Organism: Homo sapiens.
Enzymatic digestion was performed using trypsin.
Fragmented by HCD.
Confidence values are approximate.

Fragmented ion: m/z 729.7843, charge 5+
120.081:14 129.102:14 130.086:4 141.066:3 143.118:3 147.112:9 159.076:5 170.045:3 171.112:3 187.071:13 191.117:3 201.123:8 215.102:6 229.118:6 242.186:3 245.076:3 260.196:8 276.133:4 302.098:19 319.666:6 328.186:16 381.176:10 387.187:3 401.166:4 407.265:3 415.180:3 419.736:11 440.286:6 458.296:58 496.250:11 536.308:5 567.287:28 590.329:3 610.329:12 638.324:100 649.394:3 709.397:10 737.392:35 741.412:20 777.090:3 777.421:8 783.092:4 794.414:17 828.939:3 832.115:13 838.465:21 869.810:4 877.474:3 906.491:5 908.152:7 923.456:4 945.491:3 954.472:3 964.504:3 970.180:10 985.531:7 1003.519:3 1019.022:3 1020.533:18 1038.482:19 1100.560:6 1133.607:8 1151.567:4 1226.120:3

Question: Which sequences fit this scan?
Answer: [Gln->pyro-Glu]-QRVEAAVGEDLFQEAHEVILKAKDFPPADPTIK
Est. probability: 99%

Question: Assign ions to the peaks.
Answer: imm(F) (120.081); y1-18 (129.102); y1-17 (130.086); internal AV-28 (143.118); y1 (147.112); internal GE-28 (159.076); internal AV (171.112); internal GE (187.071); internal VE-28 (201.123); internal VE (229.118); y2-18 (242.186); internal ED (245.076); y2 (260.196); internal FQ (276.133); internal GED (302.098); b6(2+) (319.666); internal PPAD (381.176); internal VGED (401.166); internal GEDL (415.180); y8(2+) (419.736); y4-18 (440.286); y4 (458.296); b4 (496.250); b5 (567.287); a6 (610.329); b6 (638.324); a7 (709.397); b7 (737.392); y7 (741.412); y21(3+) (783.092); b8 (794.414); y22(3+) (832.115); y8 (838.465); y23(3+) (869.810); y24(3+) (908.152); b9 (923.456); y26(3+) (970.180); y9 (985.531); b10 (1038.482); y10 (1100.560); b11 (1151.567)

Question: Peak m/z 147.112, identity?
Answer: m/z 147.112, ion y1, the last residue (K), charge 1+.

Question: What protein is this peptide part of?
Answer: Glutathione S-transferase theta-1 (GSTT1, P30711), residues 196 to 228.

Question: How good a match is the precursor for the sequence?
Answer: The computed m/z is 729.7850; the error is therefore -1.0 ppm.